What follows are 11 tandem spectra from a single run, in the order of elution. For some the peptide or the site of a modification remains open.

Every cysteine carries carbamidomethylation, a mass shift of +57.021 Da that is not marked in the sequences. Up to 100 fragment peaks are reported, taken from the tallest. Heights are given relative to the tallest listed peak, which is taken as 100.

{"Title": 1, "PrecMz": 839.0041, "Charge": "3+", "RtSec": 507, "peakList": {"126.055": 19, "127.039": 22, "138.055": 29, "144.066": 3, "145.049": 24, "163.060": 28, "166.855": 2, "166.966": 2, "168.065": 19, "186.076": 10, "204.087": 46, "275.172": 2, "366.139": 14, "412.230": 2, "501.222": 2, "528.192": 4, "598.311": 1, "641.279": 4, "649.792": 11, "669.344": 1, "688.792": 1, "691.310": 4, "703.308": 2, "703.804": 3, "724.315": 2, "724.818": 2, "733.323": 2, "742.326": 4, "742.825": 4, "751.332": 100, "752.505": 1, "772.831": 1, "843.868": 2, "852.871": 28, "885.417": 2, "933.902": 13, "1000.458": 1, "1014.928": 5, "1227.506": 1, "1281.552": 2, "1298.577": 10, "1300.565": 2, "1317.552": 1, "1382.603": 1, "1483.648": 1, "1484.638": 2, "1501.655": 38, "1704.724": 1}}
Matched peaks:
275.172	y2
412.230	y3
598.311	y4
669.344	y5
885.417	y7
1000.458	y8
138.055	ox HexNAc fragment
144.066	ox HexNAc fragment
168.065	ox HexNAc-2H2O
186.076	ox HexNAc-H2O
204.087	ox HexNAc
366.139	ox HexHexNAc
501.222	Y1^3
528.192	ox Hex2HexNAc
649.792	Y0^2
751.332	Y1^2
852.871	Y2^2
933.902	Y3^2
1014.928	Y4^2
1298.577	Y0
1501.655	Y1
1704.724	Y2
Likeliest peptide: SPN[Glycan:HexNAc2Hex5]DSEAWHQK, 0.90
Chemical formula: C101H155N19O55
Intensity explained: 71%
Cleavages seen: 6 of 10
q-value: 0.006
Neutral mass: 2513.990 Da
Order not shown by the fragments: S1-N3, S5-E6, Q10-K11

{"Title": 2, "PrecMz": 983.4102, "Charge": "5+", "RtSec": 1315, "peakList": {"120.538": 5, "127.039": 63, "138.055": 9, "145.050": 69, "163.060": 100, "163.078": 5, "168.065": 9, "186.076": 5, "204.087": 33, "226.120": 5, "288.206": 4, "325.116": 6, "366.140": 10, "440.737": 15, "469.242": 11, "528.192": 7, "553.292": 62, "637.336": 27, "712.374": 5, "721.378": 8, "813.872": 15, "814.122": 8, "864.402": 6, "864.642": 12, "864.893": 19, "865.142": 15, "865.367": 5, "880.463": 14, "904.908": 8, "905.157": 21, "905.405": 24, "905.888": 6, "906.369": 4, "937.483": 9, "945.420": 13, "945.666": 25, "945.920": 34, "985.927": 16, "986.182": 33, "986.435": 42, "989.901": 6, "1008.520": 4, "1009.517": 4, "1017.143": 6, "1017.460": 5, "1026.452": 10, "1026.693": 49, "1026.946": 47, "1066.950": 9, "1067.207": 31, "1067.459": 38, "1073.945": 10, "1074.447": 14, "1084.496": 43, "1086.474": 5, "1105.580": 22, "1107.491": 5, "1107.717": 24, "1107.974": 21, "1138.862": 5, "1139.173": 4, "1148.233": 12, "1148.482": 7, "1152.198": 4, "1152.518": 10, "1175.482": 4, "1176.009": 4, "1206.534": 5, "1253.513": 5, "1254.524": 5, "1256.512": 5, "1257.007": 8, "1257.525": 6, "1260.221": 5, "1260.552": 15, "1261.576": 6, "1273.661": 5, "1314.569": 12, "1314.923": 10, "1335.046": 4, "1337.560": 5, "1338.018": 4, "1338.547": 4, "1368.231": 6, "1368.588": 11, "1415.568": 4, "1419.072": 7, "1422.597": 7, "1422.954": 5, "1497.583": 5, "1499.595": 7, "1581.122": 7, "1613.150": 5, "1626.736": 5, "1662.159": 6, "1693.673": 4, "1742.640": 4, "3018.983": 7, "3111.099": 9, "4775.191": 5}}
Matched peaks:
288.206	y2
712.374	y6
880.463	y8
440.737	y8^2
937.483	y9
469.242	y9^2
1008.520	y10
1105.580	y11
553.292	y11^2
1273.661	y13
637.336	y13^2
721.378	y15^2
138.055	ox HexNAc fragment
168.065	ox HexNAc-2H2O
186.076	ox HexNAc-H2O
204.087	ox HexNAc
366.140	ox HexHexNAc
528.192	ox Hex2HexNAc
864.402	Y2^4
904.908	Y3^4
945.420	Y4^4
985.927	Y5^4
1084.496	Y1^3
1152.198	Y2^3
1260.221	Y4^3
226.120	PAG internal
905.157	Y3^4 13C
905.405	Y3^4 13C2
945.666	Y4^4 13C
945.920	Y4^4 13C2
986.182	Y5^4 13C
986.435	Y5^4 13C2
1009.517	y10 13C
1260.552	Y4^3 13C
Likeliest peptide: DSEAFCHRN[Glycan:HexNAc2Hex9]CSAATPAPAPAGPASHAELR, 0.90
Chemical formula: C196H310N44O98S2
Intensity explained: 40%
Cleavages seen: 8 of 28
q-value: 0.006
Neutral mass: 4912.015 Da
Order not shown by the fragments: D1-T14, P15-A16, P17-A18, P22-A23, S24-E27, L28-R29

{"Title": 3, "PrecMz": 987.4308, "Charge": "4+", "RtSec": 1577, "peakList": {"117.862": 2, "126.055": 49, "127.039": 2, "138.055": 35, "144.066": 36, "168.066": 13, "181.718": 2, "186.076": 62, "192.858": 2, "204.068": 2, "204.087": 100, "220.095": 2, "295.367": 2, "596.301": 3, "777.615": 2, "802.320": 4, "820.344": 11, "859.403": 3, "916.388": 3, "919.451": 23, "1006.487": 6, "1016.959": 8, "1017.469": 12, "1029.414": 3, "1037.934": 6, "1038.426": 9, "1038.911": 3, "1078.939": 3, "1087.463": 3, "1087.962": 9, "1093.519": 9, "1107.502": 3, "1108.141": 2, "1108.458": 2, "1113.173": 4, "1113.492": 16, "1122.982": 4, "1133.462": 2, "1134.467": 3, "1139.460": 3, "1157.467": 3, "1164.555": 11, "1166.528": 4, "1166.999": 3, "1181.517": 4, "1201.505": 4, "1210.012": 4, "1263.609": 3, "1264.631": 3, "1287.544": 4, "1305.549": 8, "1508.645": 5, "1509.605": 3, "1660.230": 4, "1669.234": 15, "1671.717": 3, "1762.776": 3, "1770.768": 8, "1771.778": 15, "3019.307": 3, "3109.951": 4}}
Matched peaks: nothing assigned
Likeliest peptide: no confident match
Neutral mass: 3945.694 Da

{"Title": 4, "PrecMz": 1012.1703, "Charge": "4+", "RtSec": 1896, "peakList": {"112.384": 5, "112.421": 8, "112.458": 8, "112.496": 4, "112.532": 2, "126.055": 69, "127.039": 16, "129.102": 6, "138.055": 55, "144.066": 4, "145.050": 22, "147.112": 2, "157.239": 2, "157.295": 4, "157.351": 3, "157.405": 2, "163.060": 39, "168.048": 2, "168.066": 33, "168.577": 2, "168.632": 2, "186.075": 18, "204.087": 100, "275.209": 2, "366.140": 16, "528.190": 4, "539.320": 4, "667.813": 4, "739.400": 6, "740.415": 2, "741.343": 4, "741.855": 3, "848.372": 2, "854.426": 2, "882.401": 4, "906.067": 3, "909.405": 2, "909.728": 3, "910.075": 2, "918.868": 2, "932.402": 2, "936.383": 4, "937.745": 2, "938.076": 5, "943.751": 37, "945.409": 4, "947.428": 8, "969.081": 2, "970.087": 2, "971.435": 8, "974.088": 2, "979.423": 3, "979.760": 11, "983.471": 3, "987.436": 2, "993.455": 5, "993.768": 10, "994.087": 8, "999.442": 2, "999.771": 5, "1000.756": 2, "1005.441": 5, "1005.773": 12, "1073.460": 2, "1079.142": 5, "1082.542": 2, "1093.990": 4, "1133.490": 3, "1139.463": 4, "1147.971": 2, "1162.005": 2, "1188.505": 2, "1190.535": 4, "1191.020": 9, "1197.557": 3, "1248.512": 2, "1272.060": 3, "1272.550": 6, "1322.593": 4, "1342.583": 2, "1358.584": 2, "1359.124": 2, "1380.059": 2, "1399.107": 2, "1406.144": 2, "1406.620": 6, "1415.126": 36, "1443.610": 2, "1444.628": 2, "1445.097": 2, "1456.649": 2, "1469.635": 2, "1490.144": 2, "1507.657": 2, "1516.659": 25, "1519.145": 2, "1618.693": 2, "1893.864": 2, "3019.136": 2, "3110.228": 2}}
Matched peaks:
147.112	y1
275.209	y2
539.320	y4
739.400	y6
854.426	y7
983.471	y8
1082.542	y9
1197.557	y10
667.813	y11^2
741.343	y12^2
1893.864	y16
947.428	y16^2
1162.005	y19^2
1190.535	y20^2
1272.060	y21^2
848.372	y21^3
1322.593	y22^2
936.383	b8
129.102	y1-18
138.055	ox HexNAc fragment
144.066	ox HexNAc fragment
168.066	ox HexNAc-2H2O
186.075	ox HexNAc-H2O
204.087	ox HexNAc
366.140	ox HexHexNAc
528.190	ox Hex2HexNAc
943.751	Y0^3
1079.142	Y2^3
1415.126	Y0^2
1516.659	Y1^2
Likeliest peptide: N[Glycan:HexNAc2Hex5]ATYGHYEPGEEFHDVEDAETYKK, 0.90
Chemical formula: C171H249N33O80
Intensity explained: 52%
Cleavages seen: 15 of 23
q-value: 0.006
Neutral mass: 4044.652 Da
Order not shown by the fragments: N1-A2, H6-E8, P9-E12, A19-E20, T21-Y22

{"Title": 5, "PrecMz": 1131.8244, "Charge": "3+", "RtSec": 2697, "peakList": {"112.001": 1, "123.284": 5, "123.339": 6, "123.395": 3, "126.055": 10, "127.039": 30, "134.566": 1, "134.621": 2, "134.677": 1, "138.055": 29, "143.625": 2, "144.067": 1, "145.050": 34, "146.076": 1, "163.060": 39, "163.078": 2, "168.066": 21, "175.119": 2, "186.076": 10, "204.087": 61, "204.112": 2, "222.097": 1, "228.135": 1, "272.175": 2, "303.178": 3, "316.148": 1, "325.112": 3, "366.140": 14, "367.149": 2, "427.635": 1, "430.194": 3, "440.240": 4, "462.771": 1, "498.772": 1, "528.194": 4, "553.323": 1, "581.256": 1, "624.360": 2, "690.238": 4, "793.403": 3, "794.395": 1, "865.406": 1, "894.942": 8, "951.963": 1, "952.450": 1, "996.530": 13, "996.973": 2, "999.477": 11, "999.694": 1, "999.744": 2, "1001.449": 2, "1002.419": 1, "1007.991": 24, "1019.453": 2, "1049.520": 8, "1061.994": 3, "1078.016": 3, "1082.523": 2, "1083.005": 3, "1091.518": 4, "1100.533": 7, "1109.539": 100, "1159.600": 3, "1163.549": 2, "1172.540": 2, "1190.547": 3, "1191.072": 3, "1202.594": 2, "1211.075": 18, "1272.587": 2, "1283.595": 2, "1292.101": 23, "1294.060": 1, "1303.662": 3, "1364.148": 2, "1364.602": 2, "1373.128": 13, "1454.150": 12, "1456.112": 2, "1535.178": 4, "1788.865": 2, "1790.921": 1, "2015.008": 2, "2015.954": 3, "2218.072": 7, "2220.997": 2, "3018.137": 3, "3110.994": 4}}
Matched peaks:
175.119	y1
303.178	y2
440.240	y3
553.323	y4
624.360	y5
996.530	y8
498.772	y8^2
1159.600	y9
1303.662	y11
793.403	y14^2
316.148	b3
430.194	b4
1019.453	b10
581.256	b6-17
1001.449	b10-18
1002.419	b10-17
138.055	ox HexNAc fragment
144.067	ox HexNAc fragment
168.066	ox HexNAc-2H2O
186.076	ox HexNAc-H2O
204.087	ox HexNAc
366.140	ox HexHexNAc
528.194	ox Hex2HexNAc
1007.991	Y0^2
1109.539	Y1^2
1211.075	Y2^2
1292.101	Y3^2
1373.128	Y4^2
1454.150	Y5^2
2015.008	Y0
2218.072	Y1
228.135	LN internal
Likeliest peptide: SDLNPAN[Glycan:HexNAc2Hex6]GSYPFQALHQR, 0.90
Chemical formula: C140H217N29O68
Intensity explained: 61%
Cleavages seen: 10 of 17
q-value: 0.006
Neutral mass: 3392.451 Da
Order not shown by the fragments: S1-L3, P5-N7, G8-S9, P11-Q13

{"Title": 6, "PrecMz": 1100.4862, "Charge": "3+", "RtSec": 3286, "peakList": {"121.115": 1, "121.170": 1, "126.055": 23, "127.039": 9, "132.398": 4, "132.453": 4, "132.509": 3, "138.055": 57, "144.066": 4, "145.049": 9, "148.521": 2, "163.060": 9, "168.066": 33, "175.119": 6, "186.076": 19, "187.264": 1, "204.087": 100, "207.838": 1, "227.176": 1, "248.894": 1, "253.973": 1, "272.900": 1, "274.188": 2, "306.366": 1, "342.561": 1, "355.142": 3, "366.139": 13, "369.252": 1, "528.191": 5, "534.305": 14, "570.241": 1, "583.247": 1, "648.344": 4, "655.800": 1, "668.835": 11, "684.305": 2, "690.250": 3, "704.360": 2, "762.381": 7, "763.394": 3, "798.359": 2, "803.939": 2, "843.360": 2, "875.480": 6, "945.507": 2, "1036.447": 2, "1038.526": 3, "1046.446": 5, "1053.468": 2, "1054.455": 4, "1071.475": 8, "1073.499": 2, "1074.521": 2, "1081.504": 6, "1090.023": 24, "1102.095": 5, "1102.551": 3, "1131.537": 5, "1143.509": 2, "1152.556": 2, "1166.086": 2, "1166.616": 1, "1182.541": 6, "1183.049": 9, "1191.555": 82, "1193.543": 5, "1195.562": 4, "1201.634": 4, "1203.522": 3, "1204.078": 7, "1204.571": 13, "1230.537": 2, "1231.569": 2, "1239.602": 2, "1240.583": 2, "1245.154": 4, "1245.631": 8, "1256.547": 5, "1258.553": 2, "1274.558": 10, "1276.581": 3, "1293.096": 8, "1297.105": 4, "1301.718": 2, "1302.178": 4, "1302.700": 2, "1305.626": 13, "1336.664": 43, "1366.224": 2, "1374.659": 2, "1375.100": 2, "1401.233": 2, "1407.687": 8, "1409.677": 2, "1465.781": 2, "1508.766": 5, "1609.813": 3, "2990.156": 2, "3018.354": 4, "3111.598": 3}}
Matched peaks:
175.119	y1
274.188	y2
534.305	y4
648.344	y5
762.381	y6
875.480	y7
1038.526	y8
1239.602	y10
1336.664	y11
668.835	y11^2
1407.687	y12
704.360	y12^2
1508.766	y13
1609.813	y14
1090.023	y19^2
583.247	b5
684.305	b6
798.359	b7
1071.475	b10
1081.504	y19-17^2
1053.468	b10-18
1054.455	b10-17
138.055	ox HexNAc fragment
144.066	ox HexNAc fragment
168.066	ox HexNAc-2H2O
186.076	ox HexNAc-H2O
204.087	ox HexNAc
366.139	ox HexHexNAc
528.191	ox Hex2HexNAc
1204.078	Y0^2
1305.626	Y1^2
355.142	PPC internal
1204.571	Y0^2 13C
Likeliest peptide: LDPPCTN[Glycan:HexNAc2Hex3]TTAPSNYLNNPYVR, 0.90
Chemical formula: C138H215N31O60S
Intensity explained: 58%
Cleavages seen: 15 of 20
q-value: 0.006
Neutral mass: 3298.437 Da
Order not shown by the fragments: L1-D2, P3-C5, S12-N13, P18-Y19

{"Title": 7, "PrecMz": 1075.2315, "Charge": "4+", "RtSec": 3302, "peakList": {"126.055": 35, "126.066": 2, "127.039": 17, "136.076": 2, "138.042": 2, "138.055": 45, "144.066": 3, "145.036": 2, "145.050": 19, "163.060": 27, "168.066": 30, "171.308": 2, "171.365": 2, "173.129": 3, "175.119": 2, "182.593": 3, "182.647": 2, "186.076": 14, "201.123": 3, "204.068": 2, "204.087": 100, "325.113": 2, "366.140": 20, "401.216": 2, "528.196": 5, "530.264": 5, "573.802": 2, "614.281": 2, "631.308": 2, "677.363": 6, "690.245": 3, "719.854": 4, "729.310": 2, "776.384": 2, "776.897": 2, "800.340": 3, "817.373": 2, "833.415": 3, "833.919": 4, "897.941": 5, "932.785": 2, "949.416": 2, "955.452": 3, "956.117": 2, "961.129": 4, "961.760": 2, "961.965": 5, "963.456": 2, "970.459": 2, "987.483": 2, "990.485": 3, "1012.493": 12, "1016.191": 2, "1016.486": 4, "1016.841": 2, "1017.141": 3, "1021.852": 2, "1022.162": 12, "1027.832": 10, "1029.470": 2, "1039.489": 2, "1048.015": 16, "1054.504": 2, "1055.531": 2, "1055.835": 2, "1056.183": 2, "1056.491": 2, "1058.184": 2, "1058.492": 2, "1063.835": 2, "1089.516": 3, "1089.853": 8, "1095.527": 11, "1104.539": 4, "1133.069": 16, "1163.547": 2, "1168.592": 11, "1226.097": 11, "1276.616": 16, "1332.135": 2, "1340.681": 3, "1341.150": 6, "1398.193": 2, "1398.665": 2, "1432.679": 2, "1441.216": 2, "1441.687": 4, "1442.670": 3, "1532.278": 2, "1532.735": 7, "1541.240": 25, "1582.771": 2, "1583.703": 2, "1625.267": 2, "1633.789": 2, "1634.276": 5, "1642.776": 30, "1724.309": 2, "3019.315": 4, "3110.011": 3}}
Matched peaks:
175.119	y1
401.216	y3
677.363	y5
990.485	y8
573.802	y9^2
719.854	y11^2
776.384	y12^2
833.415	y13^2
897.941	y14^2
961.965	y15^2
1012.493	y16^2
1048.015	y17^2
1104.539	y18^2
1133.069	y19^2
1168.592	y20^2
1226.097	y21^2
1276.616	y22^2
961.129	y25^3
201.123	b2
530.264	b5
631.308	b6
817.373	b8
987.483	b10
1058.492	b11
1341.150	b24^2
1039.489	y17-17^2
1095.527	y18-18^2
1432.679	y25-17^2
614.281	b6-17
729.310	b7-17
800.340	b8-17
970.459	b10-17
1398.665	b14-18
1332.135	b24-18^2
173.129	a2
138.055	ox HexNAc fragment
144.066	ox HexNAc fragment
168.066	ox HexNAc-2H2O
186.076	ox HexNAc-H2O
204.087	ox HexNAc
366.140	ox HexHexNAc
528.196	ox Hex2HexNAc
1027.832	Y0^3
1541.240	Y0^2
1642.776	Y1^2
136.076	immonium Y
833.919	y13^2 13C
Likeliest peptide: SLSN[Glycan:HexNAc2Hex5]QTDAGLATQENLYERPTDYLPER, 0.90
Chemical formula: C177H281N39O84
Intensity explained: 67%
Cleavages seen: 18 of 26
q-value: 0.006
Neutral mass: 4296.897 Da
Order not shown by the fragments: S1-L2, S3-Q5, Y17-E18, P20-D22, Y23-L24, P25-E26

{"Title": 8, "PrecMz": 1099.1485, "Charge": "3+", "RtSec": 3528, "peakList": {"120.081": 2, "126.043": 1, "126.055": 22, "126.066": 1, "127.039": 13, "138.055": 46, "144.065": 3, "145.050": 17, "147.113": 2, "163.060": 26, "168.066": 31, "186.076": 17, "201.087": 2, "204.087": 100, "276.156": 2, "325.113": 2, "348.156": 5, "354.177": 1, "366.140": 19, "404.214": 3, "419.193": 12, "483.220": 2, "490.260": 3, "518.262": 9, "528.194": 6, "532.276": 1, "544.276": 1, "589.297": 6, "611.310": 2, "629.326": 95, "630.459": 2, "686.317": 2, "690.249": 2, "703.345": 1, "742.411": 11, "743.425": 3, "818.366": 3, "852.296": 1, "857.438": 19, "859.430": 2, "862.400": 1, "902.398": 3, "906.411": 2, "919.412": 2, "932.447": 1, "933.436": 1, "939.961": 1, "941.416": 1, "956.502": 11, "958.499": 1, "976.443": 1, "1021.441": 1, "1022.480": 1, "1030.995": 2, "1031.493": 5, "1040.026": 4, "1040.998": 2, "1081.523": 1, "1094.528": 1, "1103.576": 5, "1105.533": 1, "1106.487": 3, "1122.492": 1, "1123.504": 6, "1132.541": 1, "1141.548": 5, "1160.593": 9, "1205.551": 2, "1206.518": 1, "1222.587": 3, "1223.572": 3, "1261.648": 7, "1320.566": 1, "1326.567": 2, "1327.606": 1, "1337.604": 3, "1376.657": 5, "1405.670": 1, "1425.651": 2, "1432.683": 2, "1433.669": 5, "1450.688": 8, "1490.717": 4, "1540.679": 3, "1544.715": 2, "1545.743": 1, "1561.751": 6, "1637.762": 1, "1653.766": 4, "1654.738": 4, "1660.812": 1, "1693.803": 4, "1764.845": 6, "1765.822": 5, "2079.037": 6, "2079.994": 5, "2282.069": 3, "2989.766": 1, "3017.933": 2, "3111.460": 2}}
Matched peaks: nothing assigned
Likeliest peptide: unidentified
Neutral mass: 3294.424 Da

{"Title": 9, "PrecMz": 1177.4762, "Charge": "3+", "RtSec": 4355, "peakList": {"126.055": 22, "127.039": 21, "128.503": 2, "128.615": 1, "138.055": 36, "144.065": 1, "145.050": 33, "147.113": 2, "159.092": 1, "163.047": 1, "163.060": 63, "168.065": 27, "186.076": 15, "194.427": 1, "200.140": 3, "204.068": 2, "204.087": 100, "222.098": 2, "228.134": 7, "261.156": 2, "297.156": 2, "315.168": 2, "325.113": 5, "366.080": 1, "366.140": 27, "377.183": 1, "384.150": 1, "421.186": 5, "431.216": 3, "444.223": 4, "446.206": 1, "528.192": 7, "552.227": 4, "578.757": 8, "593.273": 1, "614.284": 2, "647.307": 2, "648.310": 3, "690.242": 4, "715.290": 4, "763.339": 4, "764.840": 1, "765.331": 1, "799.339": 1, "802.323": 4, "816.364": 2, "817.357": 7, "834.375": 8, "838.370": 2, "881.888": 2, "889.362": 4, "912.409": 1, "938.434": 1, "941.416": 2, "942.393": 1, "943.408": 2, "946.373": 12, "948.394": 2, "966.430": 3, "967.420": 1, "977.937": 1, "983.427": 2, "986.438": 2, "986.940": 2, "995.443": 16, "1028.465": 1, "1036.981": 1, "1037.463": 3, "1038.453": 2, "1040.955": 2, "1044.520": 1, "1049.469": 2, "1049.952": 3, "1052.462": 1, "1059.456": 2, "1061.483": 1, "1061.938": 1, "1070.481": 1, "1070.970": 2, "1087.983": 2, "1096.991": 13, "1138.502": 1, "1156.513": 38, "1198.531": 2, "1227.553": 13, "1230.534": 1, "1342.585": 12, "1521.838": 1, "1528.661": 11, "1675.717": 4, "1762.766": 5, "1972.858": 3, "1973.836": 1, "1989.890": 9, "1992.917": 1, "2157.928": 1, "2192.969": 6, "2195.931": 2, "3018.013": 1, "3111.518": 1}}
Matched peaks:
147.113	y1
261.156	y2
421.186	y3
552.227	y4
715.290	y5
802.323	y6
889.362	y7
946.373	y8
1059.456	y9
1156.513	y10
578.757	y10^2
1227.553	y11
614.284	y11^2
1342.585	y12
1528.661	y13
764.840	y13^2
1675.717	y14
838.370	y14^2
1762.766	y15
881.888	y15^2
938.434	y16^2
228.134	b2
315.168	b3
648.310	b5
763.339	b6
834.375	b7
1044.520	b9
1138.502	y10-18
297.156	b3-18
444.223	b4-18
816.364	b7-18
817.357	b7-17
200.140	a2
138.055	ox HexNAc fragment
144.065	ox HexNAc fragment
168.065	ox HexNAc-2H2O
186.076	ox HexNAc-H2O
204.087	ox HexNAc
366.140	ox HexHexNAc
528.192	ox Hex2HexNAc
799.339	Y2^3
995.443	Y0^2
1096.991	Y1^2
1198.531	Y2^2
1989.890	Y0
2192.969	Y1
159.092	immonium W
Likeliest peptide: N[Glycan:HexNAc2Hex7]LSFWDAPLGSSYMCNK, 0.90
Chemical formula: C146H224N24O72S2
Intensity explained: 67%
Cleavages seen: 16 of 16
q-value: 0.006
Neutral mass: 3529.407 Da
Order not shown by the fragments: none

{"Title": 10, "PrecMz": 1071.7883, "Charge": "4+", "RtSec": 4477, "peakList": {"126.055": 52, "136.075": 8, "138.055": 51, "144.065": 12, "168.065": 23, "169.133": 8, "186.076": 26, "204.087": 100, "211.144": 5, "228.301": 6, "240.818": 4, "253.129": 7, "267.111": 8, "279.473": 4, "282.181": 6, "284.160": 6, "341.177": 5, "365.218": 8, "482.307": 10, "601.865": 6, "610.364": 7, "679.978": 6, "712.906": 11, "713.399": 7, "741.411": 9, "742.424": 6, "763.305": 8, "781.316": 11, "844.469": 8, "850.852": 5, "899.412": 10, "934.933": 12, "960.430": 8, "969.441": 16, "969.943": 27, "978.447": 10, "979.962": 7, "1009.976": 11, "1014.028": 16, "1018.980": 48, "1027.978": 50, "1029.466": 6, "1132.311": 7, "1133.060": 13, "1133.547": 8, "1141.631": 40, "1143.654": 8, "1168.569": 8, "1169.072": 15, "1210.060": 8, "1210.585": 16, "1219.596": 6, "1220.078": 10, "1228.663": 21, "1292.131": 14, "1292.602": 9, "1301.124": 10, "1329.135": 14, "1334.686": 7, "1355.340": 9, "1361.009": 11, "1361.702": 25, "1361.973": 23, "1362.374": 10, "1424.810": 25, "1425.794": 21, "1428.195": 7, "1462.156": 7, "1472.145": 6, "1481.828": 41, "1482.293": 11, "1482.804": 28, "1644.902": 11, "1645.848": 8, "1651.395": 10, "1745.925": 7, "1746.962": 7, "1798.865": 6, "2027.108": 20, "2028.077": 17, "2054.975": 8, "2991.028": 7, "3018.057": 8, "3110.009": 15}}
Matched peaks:
482.307	y4
610.364	y5
844.469	y7
1141.631	y10
1228.663	y11
1424.810	y13
712.906	y13^2
1481.828	y14
741.411	y14^2
1644.902	y15
1745.925	y16
2027.108	y19
267.111	b2
781.316	b6
899.412	b17^2
934.933	b18^2
978.447	b19^2
2054.975	b20
1027.978	b20^2
1133.060	b22^2
1168.569	b23^2
1329.135	b26^2
763.305	b6-18
969.441	b19-18^2
969.943	b19-17^2
1018.980	b20-18^2
1210.585	b24-17^2
1292.131	b25-17^2
138.055	ox HexNAc fragment
144.065	ox HexNAc fragment
168.065	ox HexNAc-2H2O
186.076	ox HexNAc-H2O
204.087	ox HexNAc
1361.009	Y0^3
211.144	PI internal
282.181	PIA internal
284.160	SVP internal
136.075	immonium Y
1169.072	b23^2 13C
Likeliest peptide: EHQEQEPELGGAHAANVASVPIATYGPVSPTVSFQPLPR with O-linked sugar of composition HexNAc1 (+203.079 Da); the site is not settled, 0.90
Neutral mass: 4283.124 Da

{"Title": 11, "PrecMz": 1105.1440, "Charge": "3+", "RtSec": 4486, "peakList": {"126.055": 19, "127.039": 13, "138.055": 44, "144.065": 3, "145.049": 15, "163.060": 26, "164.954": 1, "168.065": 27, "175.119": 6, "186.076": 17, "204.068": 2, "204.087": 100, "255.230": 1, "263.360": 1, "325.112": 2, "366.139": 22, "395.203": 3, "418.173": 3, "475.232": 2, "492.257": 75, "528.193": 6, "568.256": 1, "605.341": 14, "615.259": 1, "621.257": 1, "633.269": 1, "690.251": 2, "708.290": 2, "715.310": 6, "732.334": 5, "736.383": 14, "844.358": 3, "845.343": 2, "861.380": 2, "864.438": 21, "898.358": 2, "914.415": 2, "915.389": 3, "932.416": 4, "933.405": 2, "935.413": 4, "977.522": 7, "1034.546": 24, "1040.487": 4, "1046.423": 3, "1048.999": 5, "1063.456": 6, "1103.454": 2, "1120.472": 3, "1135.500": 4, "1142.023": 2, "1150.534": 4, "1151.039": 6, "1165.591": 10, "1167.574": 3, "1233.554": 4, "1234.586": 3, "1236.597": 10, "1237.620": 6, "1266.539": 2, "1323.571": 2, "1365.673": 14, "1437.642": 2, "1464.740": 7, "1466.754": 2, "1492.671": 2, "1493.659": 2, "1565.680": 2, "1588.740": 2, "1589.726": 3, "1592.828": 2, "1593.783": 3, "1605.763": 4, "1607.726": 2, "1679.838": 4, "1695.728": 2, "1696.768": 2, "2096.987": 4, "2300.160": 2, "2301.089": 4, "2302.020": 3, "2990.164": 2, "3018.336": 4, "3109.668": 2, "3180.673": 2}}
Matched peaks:
175.119	y1
395.203	y3
492.257	y4
605.341	y5
736.383	y6
864.438	y7
977.522	y8
1034.546	y9
1165.591	y10
1365.673	y12
1464.740	y13
1679.838	y15
418.173	b4
633.269	b6
732.334	b7
861.380	b8
932.416	b9
1063.456	b10
1120.472	b11
1233.554	b12
1492.671	b14
1605.763	b15
475.232	y4-17
615.259	b6-18
715.310	b7-17
844.358	b8-17
914.415	b9-18
915.389	b9-17
1046.423	b10-17
1103.454	b11-17
1588.740	b15-17
138.055	ox HexNAc fragment
144.065	ox HexNAc fragment
168.065	ox HexNAc-2H2O
186.076	ox HexNAc-H2O
204.087	ox HexNAc
366.139	ox HexHexNAc
528.193	ox Hex2HexNAc
1048.999	Y0^2
1150.534	Y1^2
2096.987	Y0
1151.039	Y1^2 13C
Likeliest peptide: AMN[Glycan:HexNAc2Hex5]TSQVEAMGIQMLPGYR, 0.90
Chemical formula: C134H221N27O63S3
Intensity explained: 74%
Cleavages seen: 13 of 18
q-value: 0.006
Neutral mass: 3312.410 Da
Order not shown by the fragments: A1-T4, S5-Q6, G17-Y18

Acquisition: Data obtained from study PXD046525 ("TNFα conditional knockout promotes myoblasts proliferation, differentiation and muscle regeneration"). Organism of origin: Mus musculus. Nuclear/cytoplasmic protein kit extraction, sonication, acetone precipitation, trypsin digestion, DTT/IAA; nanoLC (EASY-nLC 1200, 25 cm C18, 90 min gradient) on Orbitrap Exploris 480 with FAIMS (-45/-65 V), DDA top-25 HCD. Conditions of this sample: material: primary myoblasts; genotype: floxed control (Tnf flox); time: 2 days differentiation; extract: cytoplasmic protein fraction. Enzyme: trypsin. Instrument: Orbitrap Exploris 480 (fragmentation by HCD).